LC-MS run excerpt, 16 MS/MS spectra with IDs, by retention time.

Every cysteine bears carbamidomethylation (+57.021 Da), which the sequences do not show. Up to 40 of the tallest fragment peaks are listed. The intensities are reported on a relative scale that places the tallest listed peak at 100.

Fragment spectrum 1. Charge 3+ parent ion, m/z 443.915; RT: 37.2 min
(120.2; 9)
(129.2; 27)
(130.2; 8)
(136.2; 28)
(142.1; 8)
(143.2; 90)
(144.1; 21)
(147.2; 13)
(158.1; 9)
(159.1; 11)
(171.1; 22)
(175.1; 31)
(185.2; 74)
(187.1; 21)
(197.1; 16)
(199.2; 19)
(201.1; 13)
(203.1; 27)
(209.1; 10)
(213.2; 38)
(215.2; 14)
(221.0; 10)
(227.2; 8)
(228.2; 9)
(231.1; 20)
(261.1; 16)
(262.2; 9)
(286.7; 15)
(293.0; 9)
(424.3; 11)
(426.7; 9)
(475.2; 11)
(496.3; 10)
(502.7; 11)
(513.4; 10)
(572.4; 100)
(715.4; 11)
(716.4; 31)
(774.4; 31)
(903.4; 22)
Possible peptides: {"VLLTESDPATKR": "very high, 99%"}
Molecular formula: C57H100N16O20
Theoretical neutral mass: 1328.7300 Da
Fragment matches: y5 (572.4), a2 (185.2), b2 (213.2), y1 (175.1), y7 (774.4), y8 (903.4), y5^2 (286.7), y9^2 (502.7), y4 (475.2)

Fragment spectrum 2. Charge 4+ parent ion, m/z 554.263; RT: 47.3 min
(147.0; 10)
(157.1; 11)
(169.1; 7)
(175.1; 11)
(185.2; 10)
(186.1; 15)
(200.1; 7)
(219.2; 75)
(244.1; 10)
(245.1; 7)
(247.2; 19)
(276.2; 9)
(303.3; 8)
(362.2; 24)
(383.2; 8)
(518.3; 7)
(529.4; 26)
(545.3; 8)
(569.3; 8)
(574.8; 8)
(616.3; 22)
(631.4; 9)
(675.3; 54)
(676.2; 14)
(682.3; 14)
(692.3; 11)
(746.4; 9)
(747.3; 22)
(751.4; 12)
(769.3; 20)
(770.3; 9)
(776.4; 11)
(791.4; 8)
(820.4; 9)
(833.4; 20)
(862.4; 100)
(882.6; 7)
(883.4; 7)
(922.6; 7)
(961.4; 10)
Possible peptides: {"RPEPSDSLALEDKTPGCEGR": "high, 90%"}
Molecular formula: C90H148N28O35S
Theoretical neutral mass: 2213.0383 Da
Fragment matches: y6 (675.3), b7 (769.3), b6 (682.3), y6 iso1 (676.2), b7-H2O (751.4), y1-H2O (157.1), y7 (776.4), y1 (175.1), y11^2 (631.4), y10^2 (574.8), b3 (383.2), b8 (882.6)

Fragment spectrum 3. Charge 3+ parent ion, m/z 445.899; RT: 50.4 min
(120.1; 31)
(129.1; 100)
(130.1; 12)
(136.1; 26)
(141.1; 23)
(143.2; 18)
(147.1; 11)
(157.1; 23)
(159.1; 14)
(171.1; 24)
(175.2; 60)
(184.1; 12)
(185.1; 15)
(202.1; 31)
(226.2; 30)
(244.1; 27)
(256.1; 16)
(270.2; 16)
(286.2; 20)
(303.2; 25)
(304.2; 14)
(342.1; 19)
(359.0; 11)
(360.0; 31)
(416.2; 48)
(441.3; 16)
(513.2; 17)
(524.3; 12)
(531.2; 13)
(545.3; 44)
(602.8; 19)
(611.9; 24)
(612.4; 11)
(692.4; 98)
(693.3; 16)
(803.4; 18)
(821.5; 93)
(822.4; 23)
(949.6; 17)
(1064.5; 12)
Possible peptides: {"LGTDKEFEIQR": "very high, 99%"}
Molecular formula: C58H94N16O20
Theoretical neutral mass: 1334.6830 Da
Fragment matches: y5 (692.4), y6 (821.5), y1 (175.2), y3 (416.2), y4 (545.3), F immonium (120.1), a3 (244.1), y2 (303.2), b2 (171.1), y10^2 (611.9), y1-H2O (157.1), y6 iso1 (822.4), y2-NH3 (286.2), y10-H2O^2 (602.8), a2 (143.2), y6-H2O (803.4), y7 (949.6), y5 iso1 (693.3), y8 (1064.5)

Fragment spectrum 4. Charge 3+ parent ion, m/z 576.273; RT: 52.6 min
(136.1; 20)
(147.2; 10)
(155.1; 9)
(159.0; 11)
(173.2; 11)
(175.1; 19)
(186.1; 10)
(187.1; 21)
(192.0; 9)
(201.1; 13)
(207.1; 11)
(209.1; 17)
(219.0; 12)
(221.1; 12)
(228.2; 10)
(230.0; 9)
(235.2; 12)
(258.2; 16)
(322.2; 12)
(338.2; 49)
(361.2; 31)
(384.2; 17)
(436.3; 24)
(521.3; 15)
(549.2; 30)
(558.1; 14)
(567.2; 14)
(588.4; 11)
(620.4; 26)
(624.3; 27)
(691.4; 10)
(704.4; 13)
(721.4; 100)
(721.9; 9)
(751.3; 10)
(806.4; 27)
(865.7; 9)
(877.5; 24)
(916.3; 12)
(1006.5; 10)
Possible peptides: {"AHINIAADAEPGNDYR": "very high, 99%"}
Molecular formula: C73H111N23O26
Theoretical neutral mass: 1725.8071 Da
Fragment matches: y6 (721.4), y2 (338.2), y6^2 (361.2), b5 (549.2), b8 (806.4), y5 (624.3), b6 (620.4), b4 (436.3), b9 (877.5), Y immonium (136.1), y1 (175.1), b2 (209.1), a5 (521.3), y4 (567.2), b3 (322.2), b7 (691.4), b10 (1006.5)

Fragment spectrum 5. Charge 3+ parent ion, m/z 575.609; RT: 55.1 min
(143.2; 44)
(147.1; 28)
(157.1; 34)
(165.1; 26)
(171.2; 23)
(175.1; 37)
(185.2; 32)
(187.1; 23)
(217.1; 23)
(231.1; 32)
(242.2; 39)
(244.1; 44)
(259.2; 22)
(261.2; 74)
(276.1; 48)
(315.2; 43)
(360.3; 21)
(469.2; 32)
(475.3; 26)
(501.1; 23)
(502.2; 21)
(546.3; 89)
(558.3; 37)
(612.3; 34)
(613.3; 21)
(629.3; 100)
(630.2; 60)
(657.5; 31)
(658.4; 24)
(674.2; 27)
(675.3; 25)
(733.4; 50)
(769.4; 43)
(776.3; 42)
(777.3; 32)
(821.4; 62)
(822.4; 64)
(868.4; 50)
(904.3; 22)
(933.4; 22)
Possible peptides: {"KGEGEQFQFQADVNK": "very high, 99%"}
Molecular formula: C75H113N21O26
Theoretical neutral mass: 1723.8166 Da
Fragment matches: b6 (629.3), y5 (546.3), y2 (261.2), y7 (821.4), b3 (315.2), b7 (776.3), y1 (147.1), y4 or y8^2 (475.3), b8 (904.3), y3 (360.3)

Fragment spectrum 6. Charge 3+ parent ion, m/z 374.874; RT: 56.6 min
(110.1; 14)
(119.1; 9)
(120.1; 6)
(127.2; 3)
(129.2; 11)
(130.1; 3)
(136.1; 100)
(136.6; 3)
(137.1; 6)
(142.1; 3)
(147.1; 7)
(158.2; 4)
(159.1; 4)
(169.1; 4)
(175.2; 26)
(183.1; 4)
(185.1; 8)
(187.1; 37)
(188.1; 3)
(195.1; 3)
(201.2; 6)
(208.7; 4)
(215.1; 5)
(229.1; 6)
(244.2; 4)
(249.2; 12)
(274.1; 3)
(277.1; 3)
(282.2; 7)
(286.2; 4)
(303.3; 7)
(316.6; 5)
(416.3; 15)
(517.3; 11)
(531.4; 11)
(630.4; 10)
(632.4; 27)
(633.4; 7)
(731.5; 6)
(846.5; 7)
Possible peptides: {"YLDVTDLKR": "very high, 99%"}
Molecular formula: C50H83N13O16
Theoretical neutral mass: 1121.6081 Da
Fragment matches: Y immonium (136.1), y5 (632.4), y1 (175.2), y3 (416.3), a2 (249.2), y4 (531.4), y5 iso1 (633.4), y7 (846.5), y2 (303.3), y6 (731.5), y3^2 (208.7), y2-NH3 (286.2), y1-NH3 (158.2), b2 (277.1)

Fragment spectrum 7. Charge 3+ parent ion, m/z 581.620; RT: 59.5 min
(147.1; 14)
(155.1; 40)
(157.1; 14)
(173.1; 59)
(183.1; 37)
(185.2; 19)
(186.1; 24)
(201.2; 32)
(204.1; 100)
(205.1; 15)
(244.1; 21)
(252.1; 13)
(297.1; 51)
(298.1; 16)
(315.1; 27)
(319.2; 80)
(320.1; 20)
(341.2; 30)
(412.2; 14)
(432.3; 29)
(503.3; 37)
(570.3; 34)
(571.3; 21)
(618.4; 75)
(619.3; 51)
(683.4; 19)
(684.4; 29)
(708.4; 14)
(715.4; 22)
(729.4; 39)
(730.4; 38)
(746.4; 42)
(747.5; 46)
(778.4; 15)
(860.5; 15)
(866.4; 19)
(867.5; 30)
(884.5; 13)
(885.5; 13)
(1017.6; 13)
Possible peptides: {"EANPDKASALQDAIDGK": "very high, 99%"}
Molecular formula: C72H119N21O29
Theoretical neutral mass: 1741.8483 Da
Fragment matches: y2 (204.1), y3 (319.2), y6 (618.4), a2 (173.1), y7 (746.4), y7-NH3 (729.4), y5 (503.3), b2-H2O (183.1), b2 (201.2), b9-NH3 (867.5), y4 (432.3), b3 (315.1), y2-H2O (186.1), b9-H2O (866.4), b4 (412.2), y1 (147.1), b7-H2O (708.4), y10 (1017.6), y5^2 (252.1), b9 (884.5)

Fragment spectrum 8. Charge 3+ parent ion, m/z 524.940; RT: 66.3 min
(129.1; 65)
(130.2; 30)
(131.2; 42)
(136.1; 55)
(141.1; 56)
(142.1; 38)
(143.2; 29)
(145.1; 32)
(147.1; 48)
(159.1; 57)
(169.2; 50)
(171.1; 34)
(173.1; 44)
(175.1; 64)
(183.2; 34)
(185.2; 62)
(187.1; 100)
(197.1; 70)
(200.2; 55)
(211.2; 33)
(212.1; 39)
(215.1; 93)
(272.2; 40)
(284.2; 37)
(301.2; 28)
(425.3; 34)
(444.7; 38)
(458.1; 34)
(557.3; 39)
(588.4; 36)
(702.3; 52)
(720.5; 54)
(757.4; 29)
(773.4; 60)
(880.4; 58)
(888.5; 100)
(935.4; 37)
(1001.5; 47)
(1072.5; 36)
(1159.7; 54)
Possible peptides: {"LTAQSALDANYHLR": "very high, 99%"}
Molecular formula: C68H109N21O22
Theoretical neutral mass: 1571.8056 Da
Fragment matches: y7 (888.5), a2 (187.1), b2 (215.1), b2-H2O (197.1), y1 (175.1), y6 (773.4), Y immonium (136.1), y10 (1159.7), y5 (702.3), y8 (1001.5), y7^2 (444.7), y4 (588.4), y9 (1072.5), y3 (425.3)

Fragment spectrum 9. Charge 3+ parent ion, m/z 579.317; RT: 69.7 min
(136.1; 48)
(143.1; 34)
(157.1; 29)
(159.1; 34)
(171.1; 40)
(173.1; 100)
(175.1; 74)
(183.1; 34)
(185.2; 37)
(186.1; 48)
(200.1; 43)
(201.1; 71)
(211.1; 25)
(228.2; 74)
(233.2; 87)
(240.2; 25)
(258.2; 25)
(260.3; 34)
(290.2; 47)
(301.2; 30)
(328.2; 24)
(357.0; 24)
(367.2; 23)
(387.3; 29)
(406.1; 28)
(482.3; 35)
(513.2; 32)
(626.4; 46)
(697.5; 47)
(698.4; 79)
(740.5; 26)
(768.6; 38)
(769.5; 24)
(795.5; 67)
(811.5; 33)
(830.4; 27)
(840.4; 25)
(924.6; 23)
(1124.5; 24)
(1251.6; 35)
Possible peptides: {"VTGAGVAQQIAAHNASKL": "high, 90%"}
Molecular formula: C74H126N24O24
Theoretical neutral mass: 1734.9377 Da
Fragment matches: a2 (173.1), b2 (201.1), y12^2 (626.4), y16^2 (768.6), y12 (1251.6), y2 (260.3), b2-H2O (183.1), y8 (811.5), a4 (301.2), y7 (740.5), b3-H2O (240.2), b3 (258.2), y9 (924.6)

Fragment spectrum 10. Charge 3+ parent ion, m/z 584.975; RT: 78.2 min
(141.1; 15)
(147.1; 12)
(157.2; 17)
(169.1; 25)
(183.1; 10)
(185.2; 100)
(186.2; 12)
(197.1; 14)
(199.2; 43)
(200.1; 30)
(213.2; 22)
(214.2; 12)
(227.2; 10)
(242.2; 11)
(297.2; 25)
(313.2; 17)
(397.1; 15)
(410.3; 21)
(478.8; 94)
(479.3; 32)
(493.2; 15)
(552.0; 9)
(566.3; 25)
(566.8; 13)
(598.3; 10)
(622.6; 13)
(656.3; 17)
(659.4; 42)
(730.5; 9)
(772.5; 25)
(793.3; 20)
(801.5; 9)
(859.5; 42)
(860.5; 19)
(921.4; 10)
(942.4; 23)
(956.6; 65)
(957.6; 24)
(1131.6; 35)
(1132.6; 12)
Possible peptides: {"VPAQLLPLQHYACSR": "high, 90%"}
Molecular formula: C78H125N23O21S
Theoretical neutral mass: 1751.9141 Da
Fragment matches: y9 (1131.6), a2 (169.1), y9^2 (566.3), y6 (793.3), y5 (656.3), y1-H2O (157.2), y6^2 (397.1), y4 (493.2), b2 (197.1), y9 iso1 (1132.6), y7 (921.4)

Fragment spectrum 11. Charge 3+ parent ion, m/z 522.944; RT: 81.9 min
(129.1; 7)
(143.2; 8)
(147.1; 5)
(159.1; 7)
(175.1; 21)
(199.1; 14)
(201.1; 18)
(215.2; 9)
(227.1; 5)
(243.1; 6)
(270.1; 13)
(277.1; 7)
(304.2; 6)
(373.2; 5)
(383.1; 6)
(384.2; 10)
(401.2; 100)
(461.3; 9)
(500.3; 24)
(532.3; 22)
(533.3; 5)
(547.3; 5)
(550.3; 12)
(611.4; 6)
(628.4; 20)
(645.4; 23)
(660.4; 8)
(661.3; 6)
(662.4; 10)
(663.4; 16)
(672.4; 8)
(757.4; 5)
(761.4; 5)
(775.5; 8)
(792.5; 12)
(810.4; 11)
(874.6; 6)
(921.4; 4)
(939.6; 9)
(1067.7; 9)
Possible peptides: {"ELVHALFEQVPER": "very high, 99%"}
Molecular formula: C71H111N19O21
Theoretical neutral mass: 1565.8202 Da
Fragment matches: y3 (401.2), y4 (500.3), b6-H2O (645.4), b5-H2O (532.3), y1 (175.1), y5 (628.4), y3^2 (201.1), b6 (663.4), b5 (550.3), b7-H2O (792.5), b7 (810.4), y3-NH3 (384.2), a2 (215.2), b8 (939.6), b9 (1067.7), b4-H2O or b8-H2O^2 (461.3), y2 (304.2), y5-NH3 (611.4), b2 (243.1), y6 (757.4), b5-H2O iso1 (533.3)

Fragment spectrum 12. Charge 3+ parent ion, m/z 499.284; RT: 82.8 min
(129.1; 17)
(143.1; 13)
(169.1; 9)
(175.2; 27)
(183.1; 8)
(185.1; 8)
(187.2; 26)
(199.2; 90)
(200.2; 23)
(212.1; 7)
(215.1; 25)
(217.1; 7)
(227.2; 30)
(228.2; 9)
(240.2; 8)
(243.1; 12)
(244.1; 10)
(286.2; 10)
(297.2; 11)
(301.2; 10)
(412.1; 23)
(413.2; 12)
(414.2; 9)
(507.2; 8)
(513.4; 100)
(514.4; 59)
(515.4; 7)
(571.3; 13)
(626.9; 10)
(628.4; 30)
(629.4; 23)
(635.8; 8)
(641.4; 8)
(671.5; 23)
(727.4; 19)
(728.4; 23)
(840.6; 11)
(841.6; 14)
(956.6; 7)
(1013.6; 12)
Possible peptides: {"LLEGAGDLVDPLKR": "very high, 99%"}
Molecular formula: C66H114N18O21
Theoretical neutral mass: 1494.8406 Da
Fragment matches: y4 (513.4), a2 (199.2), y5 (628.4), b2 (227.2), y1 (175.2), y6 (727.4), y7 (840.6), y2-NH3 (286.2), y12^2 (635.8), y9^2 (507.2)

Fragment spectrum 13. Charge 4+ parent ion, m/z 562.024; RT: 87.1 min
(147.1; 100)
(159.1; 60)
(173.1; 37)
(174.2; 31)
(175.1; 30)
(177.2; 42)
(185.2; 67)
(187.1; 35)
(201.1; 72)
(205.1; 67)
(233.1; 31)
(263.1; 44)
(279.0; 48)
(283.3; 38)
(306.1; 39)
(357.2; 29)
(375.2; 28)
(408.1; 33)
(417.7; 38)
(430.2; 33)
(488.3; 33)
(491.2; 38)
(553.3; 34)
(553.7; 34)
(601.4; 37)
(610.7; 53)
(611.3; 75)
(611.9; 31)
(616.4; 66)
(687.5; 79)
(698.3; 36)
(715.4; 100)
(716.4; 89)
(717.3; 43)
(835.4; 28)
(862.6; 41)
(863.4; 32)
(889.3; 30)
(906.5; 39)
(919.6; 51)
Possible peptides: {"VTREDNFYDAEQVRDFLK": "very high, 99%"}
Molecular formula: C99H149N27O33
Theoretical neutral mass: 2244.0811 Da
Fragment matches: y1 (147.1), b6 (715.4), y10^2 (611.3), b2 (201.1), b14^2 (862.6), b5 (601.4), a2 (173.1), y9^2 (553.7), b3 (357.2)

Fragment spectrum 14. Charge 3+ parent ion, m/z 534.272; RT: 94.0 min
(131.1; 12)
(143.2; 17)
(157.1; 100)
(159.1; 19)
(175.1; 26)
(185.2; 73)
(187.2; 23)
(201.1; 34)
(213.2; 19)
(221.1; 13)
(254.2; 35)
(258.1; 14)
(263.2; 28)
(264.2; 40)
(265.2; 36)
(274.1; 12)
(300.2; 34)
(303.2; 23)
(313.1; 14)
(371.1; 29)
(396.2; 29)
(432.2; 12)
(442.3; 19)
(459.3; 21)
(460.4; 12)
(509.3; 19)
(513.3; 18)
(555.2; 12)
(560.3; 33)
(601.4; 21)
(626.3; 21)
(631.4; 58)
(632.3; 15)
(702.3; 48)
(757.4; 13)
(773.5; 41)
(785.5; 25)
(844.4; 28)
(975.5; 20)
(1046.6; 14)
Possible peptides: {"AIADLAAMAAAAQEQR": "very high, 99%"}
Molecular formula: C66H113N21O23S
Theoretical neutral mass: 1599.8039 Da
Fragment matches: a2 or y1-H2O (157.1), b2 (185.2), y5 (631.4), y6 (702.3), y7 (773.5), y4 (560.3), b4 (371.1), y8 (844.4), y1 (175.1), y2 (303.2), b7 (626.3), y9 (975.5), y5 iso1 (632.3), y10 (1046.6), b8 (757.4), y3 (432.2), b6 (555.2)

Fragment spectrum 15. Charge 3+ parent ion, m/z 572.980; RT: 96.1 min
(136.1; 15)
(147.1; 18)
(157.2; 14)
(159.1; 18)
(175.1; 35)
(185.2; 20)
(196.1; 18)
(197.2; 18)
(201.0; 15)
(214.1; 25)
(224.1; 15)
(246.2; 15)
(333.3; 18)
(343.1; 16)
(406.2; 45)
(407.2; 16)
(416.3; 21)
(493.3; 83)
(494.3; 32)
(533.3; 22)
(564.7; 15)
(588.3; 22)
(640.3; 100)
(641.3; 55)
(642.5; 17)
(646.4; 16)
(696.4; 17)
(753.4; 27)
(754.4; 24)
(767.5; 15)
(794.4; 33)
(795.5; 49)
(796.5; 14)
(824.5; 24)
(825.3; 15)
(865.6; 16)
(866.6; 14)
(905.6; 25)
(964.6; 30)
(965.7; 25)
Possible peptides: {"VNLRDPVVALFSGSSR": "very high, 99%"}
Molecular formula: C75H125N23O23
Theoretical neutral mass: 1715.9319 Da
Fragment matches: y6 (640.3), y5 (493.3), y6 iso1 (641.3), y4 (406.2), y1 (175.1), b7 (794.4), y5 iso1 (494.3), b9 (964.6), y7 (753.4), b2 (214.1), y8 (824.5), b2-H2O (196.1), y4 iso1 (407.2), y8 iso1 (825.3), y1-H2O (157.2)

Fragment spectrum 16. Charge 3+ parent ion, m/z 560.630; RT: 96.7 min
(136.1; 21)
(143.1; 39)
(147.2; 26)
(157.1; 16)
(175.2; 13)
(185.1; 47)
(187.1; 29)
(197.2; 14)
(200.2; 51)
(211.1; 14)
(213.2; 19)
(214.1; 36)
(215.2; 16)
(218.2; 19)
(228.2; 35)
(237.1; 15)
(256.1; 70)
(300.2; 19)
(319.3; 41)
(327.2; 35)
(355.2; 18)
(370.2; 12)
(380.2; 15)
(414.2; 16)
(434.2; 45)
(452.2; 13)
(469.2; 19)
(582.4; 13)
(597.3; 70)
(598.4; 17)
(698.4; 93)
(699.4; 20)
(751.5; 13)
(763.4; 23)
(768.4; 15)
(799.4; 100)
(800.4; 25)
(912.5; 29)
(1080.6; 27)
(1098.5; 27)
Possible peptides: {"AALVNLGELTTYDTAK": "very high, 99%"}
Molecular formula: C74H122N18O26
Theoretical neutral mass: 1678.8778 Da
Fragment matches: y7 (799.4), y6 (698.4), y5 (597.3), b3 (256.1), y2-H2O (200.2), y4 (434.2), y3 (319.3), b2 (143.1), a3 (228.2), y8 (912.5), y10 (1098.5), y1 (147.2), y7 iso1 (800.4), Y immonium (136.1), y6 iso1 (699.4), b5 (469.2), y2 (218.2), b4 (355.2), y5 iso1 (598.4), b8 (768.4), b5-NH3 (452.2), b8-NH3 (751.5), b6 (582.4)

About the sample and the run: The sample comes from Prymnesium parvum. Recorded for this sample: strain: 12B1; material: lyophilized cell pellet; extract: tryptic peptides (urea/SDS lysate). The peptides result from digestion with trypsin. For these measurements the instrument was Orbitrap Fusion and fragmentation was done by HCD. The fragment scans are low resolution (about ±0.5 m/z).